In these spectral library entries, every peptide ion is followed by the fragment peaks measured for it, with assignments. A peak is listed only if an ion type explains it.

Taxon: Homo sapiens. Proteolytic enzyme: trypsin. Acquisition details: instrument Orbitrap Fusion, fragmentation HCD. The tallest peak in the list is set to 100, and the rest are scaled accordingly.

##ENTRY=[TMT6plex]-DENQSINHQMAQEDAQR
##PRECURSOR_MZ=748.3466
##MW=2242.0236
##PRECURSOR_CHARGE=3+
[1327.578:17] y(11)
[1213.531:23] y(10)
[1076.476:59] y(9)
[1059.449:32] y(9)-NH3
[1058.462:10] y(9)-H2O
[1030.498:80] b(7)
[1002.503:11] a(7)
[948.417:100] y(8)
[916.459:33] b(6)
[898.438:14] b(6)-H2O
[888.461:15] a(6)
[817.378:62] y(7)
[803.372:90] b(5)
[785.361:36] b(5)-H2O
[775.374:19] a(5)
[746.338:22] y(6)
[742.675:10] precursor-NH3+++
[729.314:8] y(6)-NH3
[716.339:47] b(4)
[688.342:18] a(4)
[648.310:23] b(9)++
[639.799:14] b(9)-NH3++
[618.282:16] y(5)
[588.282:34] b(3)
[584.281:46] b(8)++
[575.774:9] b(8)-NH3++
[489.239:23] y(4)
[474.238:21] b(2)
[380.167:8] internal NHQ
[374.214:82] y(3)
[345.196:20] b(1)
[331.144:7] internal QMA
[286.150:7] y(2)-NH3
[266.123:15] internal HQ
[252.108:22] internal NH
[230.170:9] whole tag
[224.113:13] internal NH-CO
[200.101:10] internal AQ
[175.118:47] y(1)
[158.092:8] y(1)-NH3
//
Reliability: 99%

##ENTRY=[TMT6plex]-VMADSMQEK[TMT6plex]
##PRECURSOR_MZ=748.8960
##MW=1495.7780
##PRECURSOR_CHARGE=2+
[1168.551:18] y(8)
[1121.512:8] b(8)
[1037.512:9] y(7)
[992.472:9] b(7)
[966.480:7] y(6)
[864.414:8] b(6)
[851.447:21] y(5)
[846.399:2] b(6)-H2O
[836.423:4] a(6)
[764.413:6] y(4)
[740.383:4] precursor-NH3++
[739.887:3] precursor-H2O++
[733.373:13] b(5)
[715.366:2] b(5)-H2O
[705.382:3] a(5)
[646.342:31] b(4)
[633.377:10] y(3)
[531.317:8] b(3)
[505.320:10] y(2)
[503.323:2] a(3)
[487.307:2] y(2)-H2O
[460.278:15] b(2)
[432.284:2] a(2)
[376.275:26] y(1)
[329.238:34] b(1)
[301.243:23] a(1)
[230.170:100] whole tag
//
Reliability: 99%